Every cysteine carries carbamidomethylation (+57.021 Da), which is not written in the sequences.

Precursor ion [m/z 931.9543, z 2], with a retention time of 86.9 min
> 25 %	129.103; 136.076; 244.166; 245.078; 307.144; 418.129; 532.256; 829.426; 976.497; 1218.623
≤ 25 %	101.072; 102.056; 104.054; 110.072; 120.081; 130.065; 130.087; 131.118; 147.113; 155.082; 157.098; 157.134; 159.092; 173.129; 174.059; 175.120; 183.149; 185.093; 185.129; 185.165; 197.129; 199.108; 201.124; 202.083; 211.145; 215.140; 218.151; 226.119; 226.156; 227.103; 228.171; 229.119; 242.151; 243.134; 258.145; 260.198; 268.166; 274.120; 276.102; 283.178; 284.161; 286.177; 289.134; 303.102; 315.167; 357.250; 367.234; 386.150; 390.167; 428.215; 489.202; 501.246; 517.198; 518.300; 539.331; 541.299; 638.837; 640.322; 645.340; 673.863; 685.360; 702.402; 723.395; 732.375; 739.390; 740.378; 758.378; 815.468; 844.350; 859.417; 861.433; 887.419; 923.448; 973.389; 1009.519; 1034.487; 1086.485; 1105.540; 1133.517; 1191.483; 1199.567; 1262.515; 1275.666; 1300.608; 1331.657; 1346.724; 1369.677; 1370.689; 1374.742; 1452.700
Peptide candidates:
  (+42.01)-MEDVKLEFPSLPQCK - almost certain, 99%
Mods: acetylation on the N-terminus | Precursor error: -0.7 ppm | Intensity explained: 59% | Backbone bonds with an ion: 13 of 14 | Source protein: Serine/threonine/tyrosine-interacting protein (STYX, Q8WUJ0) | Neutral mass: 1861.894 Da | Order not fixed by the main ion series: P12-Q13
Assigned peaks:
Imm-Q: 101.072
Imm-E: 102.056
Imm-M: 104.054
Imm-F: 120.081
y1-H2O: 129.103
y1-NH3: 130.087
y1: 147.113
int PS-CO: 157.098
int SL-CO: 173.129
b1: 174.059
int LP-CO: 183.149
int PS: 185.093
int SL: 201.124
int LP: 211.145
int LE-CO: 215.140
int PQ: 226.119
int VK: 228.171
int LE: 243.134
int ED: 245.078
y2-H2O: 289.134
b2: 303.102
y2: 307.144
int PQC: 386.150
b3: 418.129
a4: 489.202
b4: 517.198
int KLEF: 518.300
y4: 532.256
y5: 645.340
y11 2+: 673.863
y12 2+: 723.395
y6: 732.375
b6: 758.378
y7: 829.426
b7: 887.419
parent-NH3 2+: 923.448
y8: 976.497
b8: 1034.487
y9: 1105.540
y10: 1218.623
b11: 1331.657
y11: 1346.724

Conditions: organism=Homo sapiens. Experimental condition: material: bladder tissue; method: LC-MS/MS, Q Exactive HF. Cleavage enzyme: trypsin. Ion dissociation was performed by HCD.